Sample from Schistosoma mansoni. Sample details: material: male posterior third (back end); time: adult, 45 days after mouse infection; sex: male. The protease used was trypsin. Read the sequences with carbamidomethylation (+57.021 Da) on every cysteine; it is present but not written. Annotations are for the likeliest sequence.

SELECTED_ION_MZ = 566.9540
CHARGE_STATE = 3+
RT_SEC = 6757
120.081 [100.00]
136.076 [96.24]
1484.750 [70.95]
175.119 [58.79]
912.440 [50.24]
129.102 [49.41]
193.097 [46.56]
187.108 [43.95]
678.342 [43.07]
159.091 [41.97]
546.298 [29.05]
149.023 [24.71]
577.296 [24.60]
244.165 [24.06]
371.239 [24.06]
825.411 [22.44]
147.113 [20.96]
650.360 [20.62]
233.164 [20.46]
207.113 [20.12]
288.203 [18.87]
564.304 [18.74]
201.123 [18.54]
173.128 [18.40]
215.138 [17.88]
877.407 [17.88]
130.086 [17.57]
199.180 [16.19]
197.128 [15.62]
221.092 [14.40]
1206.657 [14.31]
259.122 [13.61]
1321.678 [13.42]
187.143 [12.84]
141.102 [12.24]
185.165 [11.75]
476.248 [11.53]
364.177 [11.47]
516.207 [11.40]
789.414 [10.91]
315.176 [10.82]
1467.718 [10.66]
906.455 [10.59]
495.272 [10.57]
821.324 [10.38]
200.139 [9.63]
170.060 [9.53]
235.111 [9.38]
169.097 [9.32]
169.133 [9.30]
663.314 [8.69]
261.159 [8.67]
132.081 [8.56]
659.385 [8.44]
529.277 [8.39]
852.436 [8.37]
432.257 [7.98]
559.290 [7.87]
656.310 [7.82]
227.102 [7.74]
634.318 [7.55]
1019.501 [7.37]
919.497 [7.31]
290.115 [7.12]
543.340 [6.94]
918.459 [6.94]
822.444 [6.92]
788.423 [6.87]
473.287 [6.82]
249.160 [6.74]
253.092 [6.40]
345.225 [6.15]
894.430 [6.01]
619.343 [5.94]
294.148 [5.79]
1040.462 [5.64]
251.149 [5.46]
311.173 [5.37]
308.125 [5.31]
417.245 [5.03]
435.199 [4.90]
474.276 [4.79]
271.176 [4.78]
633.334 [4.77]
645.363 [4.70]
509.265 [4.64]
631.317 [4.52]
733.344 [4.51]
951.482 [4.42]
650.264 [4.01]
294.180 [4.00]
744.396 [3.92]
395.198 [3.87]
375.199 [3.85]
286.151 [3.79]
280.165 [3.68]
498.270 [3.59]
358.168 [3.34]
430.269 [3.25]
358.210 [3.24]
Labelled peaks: 136.076 = imm(Y), 175.119 = y1, 187.108 = a2, 345.225 = y3, 432.257 = y4, 435.199 = internal YDR, 476.248 = y8^2, 529.277 = y5-NH3, 546.298 = y5, 659.385 = y6, 822.444 = y7, 877.407 = b7, 951.482 = y8, 1040.462 = b8, 1206.657 = y10, 1321.678 = y11, 1467.718 = b12, 1484.750 = y12
Potential peptides:
1) DVYDRVEYLNSLGR - very high, 99%
PTMs: none; Molecular formula: C74H115N21O25; Monoisotopic mass: 1697.8373 Da; Organism: Schistosoma mansoni; Precursor neutral mass: 1697.840 Da; Residues whose order the peaks leave open: D1-V2, R5-V6